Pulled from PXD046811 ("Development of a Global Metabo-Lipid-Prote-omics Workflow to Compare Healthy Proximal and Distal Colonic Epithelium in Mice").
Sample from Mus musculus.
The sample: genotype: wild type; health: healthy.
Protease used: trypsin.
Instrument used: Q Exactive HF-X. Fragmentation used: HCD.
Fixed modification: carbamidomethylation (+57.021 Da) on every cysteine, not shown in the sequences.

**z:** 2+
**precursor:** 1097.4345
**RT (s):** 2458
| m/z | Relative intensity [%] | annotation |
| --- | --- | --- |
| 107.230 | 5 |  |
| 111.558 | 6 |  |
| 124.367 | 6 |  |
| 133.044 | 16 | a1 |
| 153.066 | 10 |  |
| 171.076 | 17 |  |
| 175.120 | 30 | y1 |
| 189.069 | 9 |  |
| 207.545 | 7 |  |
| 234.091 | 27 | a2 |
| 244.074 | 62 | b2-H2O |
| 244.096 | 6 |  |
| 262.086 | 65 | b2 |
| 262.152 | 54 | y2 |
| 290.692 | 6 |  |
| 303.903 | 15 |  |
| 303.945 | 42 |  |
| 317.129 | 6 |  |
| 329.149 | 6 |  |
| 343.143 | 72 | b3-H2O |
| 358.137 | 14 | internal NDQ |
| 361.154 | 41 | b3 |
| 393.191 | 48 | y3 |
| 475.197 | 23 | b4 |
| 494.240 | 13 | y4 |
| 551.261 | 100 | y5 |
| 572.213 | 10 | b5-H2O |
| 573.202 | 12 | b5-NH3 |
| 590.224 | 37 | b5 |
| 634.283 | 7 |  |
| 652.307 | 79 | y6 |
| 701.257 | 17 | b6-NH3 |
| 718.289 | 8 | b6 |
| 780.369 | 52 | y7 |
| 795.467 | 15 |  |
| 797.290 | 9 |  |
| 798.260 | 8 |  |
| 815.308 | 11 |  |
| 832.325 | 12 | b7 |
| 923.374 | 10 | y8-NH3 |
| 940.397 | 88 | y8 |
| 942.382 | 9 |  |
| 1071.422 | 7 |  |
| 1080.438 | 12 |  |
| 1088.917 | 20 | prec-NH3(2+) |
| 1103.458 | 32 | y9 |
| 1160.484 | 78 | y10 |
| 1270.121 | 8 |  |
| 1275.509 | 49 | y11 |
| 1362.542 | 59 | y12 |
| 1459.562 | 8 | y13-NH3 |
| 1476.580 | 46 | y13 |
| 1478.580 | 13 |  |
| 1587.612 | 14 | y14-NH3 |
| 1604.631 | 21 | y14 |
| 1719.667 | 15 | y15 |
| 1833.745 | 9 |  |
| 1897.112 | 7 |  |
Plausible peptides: {"CTVNDQNSDGYCQTGTMSR": "99%"}
Formula: C83H132N28O36S3; Matched intensity: 83%; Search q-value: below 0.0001; Protein's organism: Mus musculus; Precursor neutral mass: 2192.854 Da